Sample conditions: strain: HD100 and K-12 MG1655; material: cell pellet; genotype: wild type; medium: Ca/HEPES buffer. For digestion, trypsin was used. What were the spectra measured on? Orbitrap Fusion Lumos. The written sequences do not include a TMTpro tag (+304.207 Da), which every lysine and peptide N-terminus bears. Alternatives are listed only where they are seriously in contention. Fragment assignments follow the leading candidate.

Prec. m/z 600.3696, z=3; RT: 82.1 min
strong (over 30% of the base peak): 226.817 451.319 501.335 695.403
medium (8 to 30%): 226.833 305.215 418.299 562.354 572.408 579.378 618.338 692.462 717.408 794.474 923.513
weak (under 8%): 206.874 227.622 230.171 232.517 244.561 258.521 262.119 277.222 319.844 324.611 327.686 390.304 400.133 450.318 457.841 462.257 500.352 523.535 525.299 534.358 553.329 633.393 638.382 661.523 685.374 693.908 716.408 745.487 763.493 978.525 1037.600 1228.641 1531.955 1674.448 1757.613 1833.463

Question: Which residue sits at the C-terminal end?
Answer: That is lysine (K).

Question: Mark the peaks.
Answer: 451.319 -> y1 +K | 579.378 -> y2 +Q | 692.462 -> y3 +L | 763.493 -> y4 +A | 525.299 -> b2 +YG | 638.382 -> b3 +L | 695.403 -> b4 +G | 794.474 -> b5 +V | 923.513 -> b6 +E | 562.354 -> y2-NH3 | 745.487 -> y4-H2O | 305.215 -> intact tag

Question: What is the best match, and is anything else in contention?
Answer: YGLGVELALQK (99%)